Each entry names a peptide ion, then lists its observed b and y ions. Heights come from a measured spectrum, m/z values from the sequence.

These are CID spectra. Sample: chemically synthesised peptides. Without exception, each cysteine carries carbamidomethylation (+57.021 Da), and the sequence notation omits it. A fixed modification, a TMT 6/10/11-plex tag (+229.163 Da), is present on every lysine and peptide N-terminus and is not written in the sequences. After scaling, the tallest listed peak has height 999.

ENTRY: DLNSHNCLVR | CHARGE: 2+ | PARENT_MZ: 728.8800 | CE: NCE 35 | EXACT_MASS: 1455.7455
274.187 [69] <y2+>
345.197 [792] <b1+>
387.271 [57] <y3+>
398.711 [57] <b5++>
443.222 [23] <y7++>
455.733 [436] <b6++>
458.281 [299] <b2+>
500.243 [23] <y8++>
535.748 [999] <b7++>
547.302 [643] <y4+>
556.785 [69] <y9++>
572.324 [436] <b3+>
592.290 [448] <b8++>
641.824 [402] <b9++>
659.356 [356] <b4+>
661.345 [356] <y5+>
796.415 [299] <b5+>
798.404 [368] <y6+>
885.436 [528] <y7+>
910.458 [264] <b6+>
999.479 [700] <y8+>
1070.489 [80] <b7+>
1112.563 [827] <y9+>
1183.573 [172] <b8+>
1282.641 [528] <b9+>

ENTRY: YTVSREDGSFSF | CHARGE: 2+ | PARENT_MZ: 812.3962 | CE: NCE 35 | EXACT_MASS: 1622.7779
253.118 [10] <y2+>
393.234 [60] <b1+>
400.187 [10] <y3+>
472.709 [20] <y8++>
483.266 [40] <b6++>
494.281 [60] <b2+>
516.225 [20] <y9++>
540.780 [999] <b7++>
544.240 [20] <y5+>
565.759 [20] <y10++>
569.291 [30] <b8++>
593.350 [90] <b3+>
612.807 [80] <b9++>
616.283 [20] <y11++>
659.267 [20] <y6+>
680.382 [70] <b4+>
686.341 [200] <b10++>
729.857 [519] <b11++>
788.310 [40] <y7+>
836.483 [20] <b5+>
944.411 [30] <y8+>
965.525 [20] <b6+>
1031.443 [60] <y9+>
1080.552 [50] <b7+>
1130.511 [50] <y10+>
1137.574 [10] <b8+>
1224.606 [20] <b9+>
1231.559 [120] <y11+>
1371.674 [30] <b10+>

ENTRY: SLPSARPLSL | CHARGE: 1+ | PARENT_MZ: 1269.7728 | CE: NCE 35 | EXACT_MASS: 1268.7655
429.271 [40] <y4+>
430.286 [400] <b2+>
527.339 [30] <b3+>
585.372 [50] <y5+>
614.371 [220] <b4+>
656.409 [90] <y6+>
685.408 [290] <b5+>
743.441 [10] <y7+>
840.494 [440] <y8+>
841.509 [999] <b6+>
938.562 [20] <b7+>
953.578 [260] <y9+>
1051.646 [170] <b8+>
1138.678 [619] <b9+>

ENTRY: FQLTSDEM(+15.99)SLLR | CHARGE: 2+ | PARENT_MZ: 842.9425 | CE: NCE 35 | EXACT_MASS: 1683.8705
288.203 [20] <y2+>
377.239 [190] <b1+>
401.287 [30] <y3+>
488.319 [40] <y4+>
505.297 [290] <b2+>
590.798 [70] <y10++>
618.381 [240] <b3+>
635.354 [130] <y5+>
719.429 [160] <b4+>
764.397 [609] <y6+>
806.461 [60] <b5+>
879.424 [40] <y7+>
921.488 [999] <b6+>
966.456 [100] <y8+>
1050.531 [210] <b7+>
1067.504 [170] <y9+>
1180.588 [110] <y10+>
1197.566 [30] <b8+>
1284.598 [30] <b9+>
1308.646 [110] <y11+>
1397.682 [30] <b10+>
1510.766 [80] <b11+>

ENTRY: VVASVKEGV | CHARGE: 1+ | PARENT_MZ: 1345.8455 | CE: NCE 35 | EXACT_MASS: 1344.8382
428.307 [60] <b2+>
499.344 [80] <b3+>
586.376 [110] <b4+>
661.408 [200] <y4+>
685.445 [120] <b5+>
760.477 [110] <y5+>
847.509 [190] <y6+>
918.546 [210] <y7+>
1017.614 [310] <y8+>
1042.703 [659] <b6+>
1171.745 [999] <b7+>
1228.767 [320] <b8+>

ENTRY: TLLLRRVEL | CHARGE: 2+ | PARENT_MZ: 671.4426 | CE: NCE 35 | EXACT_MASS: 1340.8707
331.218 [20] <b1+>
413.789 [20] <b5++>
444.302 [30] <b2+>
491.840 [90] <b6++>
506.337 [20] <y8++>
516.314 [50] <y4+>
541.374 [60] <b7++>
557.386 [80] <b3+>
605.895 [999] <b8++>
785.499 [20] <y6+>
826.571 [40] <b5+>
898.583 [10] <y7+>
1011.667 [10] <y8+>

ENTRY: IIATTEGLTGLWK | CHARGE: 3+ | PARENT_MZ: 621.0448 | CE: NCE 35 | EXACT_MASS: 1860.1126
343.254 [19] <b1+>
366.734 [19] <y4++>
376.276 [678] <y1+>
417.258 [38] <y5++>
456.338 [57] <b2+>
473.800 [75] <y6++>
502.311 [38] <y7++>
527.375 [57] <b3+>
562.355 [999] <y2+>
566.832 [75] <y8++>
628.423 [57] <b4+>
667.880 [38] <y10++>
675.439 [94] <y3+>
703.398 [38] <y11++>
729.471 [94] <b5+>
732.461 [207] <y4+>
833.508 [38] <y5+>
858.513 [19] <b6+>
915.535 [75] <b7+>
1028.619 [57] <b8+>
1186.688 [38] <b10+>
1299.772 [38] <b11+>

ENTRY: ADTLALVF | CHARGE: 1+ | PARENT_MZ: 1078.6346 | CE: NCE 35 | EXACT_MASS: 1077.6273
416.234 [130] <b2+>
517.282 [100] <b3+>
630.366 [250] <b4+>
701.403 [679] <b5+>
814.487 [999] <b6+>
913.556 [989] <b7+>

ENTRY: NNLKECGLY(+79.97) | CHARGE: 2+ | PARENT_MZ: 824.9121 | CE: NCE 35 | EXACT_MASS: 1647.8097
344.213 [70] <b1+>
375.132 [40] <y2+>
432.153 [30] <y3+>
458.256 [90] <b2+>
464.803 [120] <b4++>
529.324 [190] <b5++>
571.340 [80] <b3+>
592.184 [90] <y4+>
596.288 [60] <y7++>
609.339 [320] <b6++>
637.850 [350] <b7++>
653.309 [10] <y8++>
694.392 [999] <b8++>
721.226 [40] <y5+>
928.598 [110] <b4+>
1057.641 [180] <b5+>
1078.484 [80] <y6+>
1191.568 [50] <y7+>
1217.671 [20] <b6+>
1274.693 [20] <b7+>
1305.611 [60] <y8+>

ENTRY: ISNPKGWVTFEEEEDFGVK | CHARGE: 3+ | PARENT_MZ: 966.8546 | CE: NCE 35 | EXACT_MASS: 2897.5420
343.254 [70] <b1+>
376.276 [210] <y1+>
430.286 [130] <b2+>
475.344 [60] <y2+>
499.824 [80] <b5++>
526.777 [20] <y7++>
528.334 [70] <b6++>
532.366 [170] <y3+>
544.329 [110] <b3+>
621.374 [330] <b7++>
641.382 [20] <b4+>
655.819 [20] <y9++>
670.908 [360] <b8++>
679.434 [559] <y4+>
721.432 [270] <b9++>
729.354 [20] <y10++>
779.877 [30] <y11++>
794.461 [290] <y5+>
829.412 [30] <y12++>
859.488 [470] <b11++>
922.451 [80] <y13++>
923.504 [460] <y6+>
950.962 [40] <y14++>
988.530 [250] <b13++>
998.640 [60] <b5+>
1052.546 [320] <y7+>
1055.661 [40] <b6+>
1110.565 [999] <b15++>
1129.591 [30] <y15++>
1178.117 [260] <y16++>
1181.589 [150] <y8+>
1184.099 [210] <b16++>
1212.610 [260] <b17++>
1235.139 [40] <y17++>
1241.741 [60] <b7+>
1262.144 [220] <b18++>
1278.655 [240] <y18++>
1310.631 [90] <y9+>
1340.809 [50] <b8+>
1441.857 [30] <b9+>
1457.700 [70] <y10+>
1558.747 [140] <y11+>
1588.925 [20] <b10+>
1657.816 [30] <y12+>
1717.968 [10] <b11+>
1843.895 [10] <y13+>
1900.917 [20] <y14+>

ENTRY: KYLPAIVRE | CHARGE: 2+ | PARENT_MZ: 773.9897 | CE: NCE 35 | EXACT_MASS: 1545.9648
304.162 [17] <y2+>
403.230 [51] <y3+>
480.818 [34] <b4++>
516.314 [254] <y4+>
572.878 [339] <b6++>
587.351 [254] <y5+>
622.413 [339] <b7++>
684.404 [220] <y6+>
700.463 [999] <b8++>
750.491 [169] <b2+>
797.488 [68] <y7+>
863.576 [220] <b3+>
960.551 [237] <y8+>
1031.665 [85] <b5+>
1144.749 [152] <b6+>
1243.818 [85] <b7+>

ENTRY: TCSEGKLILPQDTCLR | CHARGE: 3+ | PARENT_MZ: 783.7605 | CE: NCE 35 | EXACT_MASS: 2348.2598
331.218 [30] <b1+>
445.213 [30] <y7++>
448.234 [20] <y3+>
491.249 [30] <b2+>
549.281 [589] <y4+>
561.305 [140] <b6++>
578.281 [20] <b3+>
614.840 [20] <y10++>
617.847 [440] <b7++>
664.308 [40] <y5+>
674.389 [929] <b8++>
707.323 [140] <b4+>
730.931 [999] <b9++>
764.345 [110] <b5+>
792.367 [30] <y6+>
793.469 [10] <y11++>
821.979 [230] <y12++>
843.487 [70] <b11++>
886.501 [50] <y13++>
889.420 [500] <y7+>
901.000 [779] <b12++>
930.017 [40] <y14++>
951.524 [40] <b13++>
1002.504 [230] <y8+>
1010.032 [110] <y15++>
1031.539 [70] <b14++>
1088.081 [120] <b15++>
1115.588 [80] <y9+>
1228.672 [50] <y10+>
1234.687 [20] <b7+>
1347.771 [20] <b8+>
1460.855 [50] <b9+>

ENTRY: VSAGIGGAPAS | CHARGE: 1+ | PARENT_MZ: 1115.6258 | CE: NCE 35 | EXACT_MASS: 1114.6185
544.329 [10] <b4+>
572.304 [10] <y7+>
629.325 [10] <y8+>
657.413 [90] <b5+>
714.435 [100] <b6+>
771.456 [390] <b7+>
842.493 [999] <b8+>
939.546 [20] <b9+>
1010.583 [230] <b10+>

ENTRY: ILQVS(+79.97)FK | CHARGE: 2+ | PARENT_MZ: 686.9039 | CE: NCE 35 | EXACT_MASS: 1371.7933
343.254 [460] <b1+>
376.276 [250] <y1+>
456.338 [470] <b2+>
523.344 [999] <y2+>
584.397 [699] <b3+>
690.343 [50] <y3+>
789.411 [30] <y4+>
917.469 [50] <y5+>
997.532 [10] <b6+>
1030.554 [170] <y6+>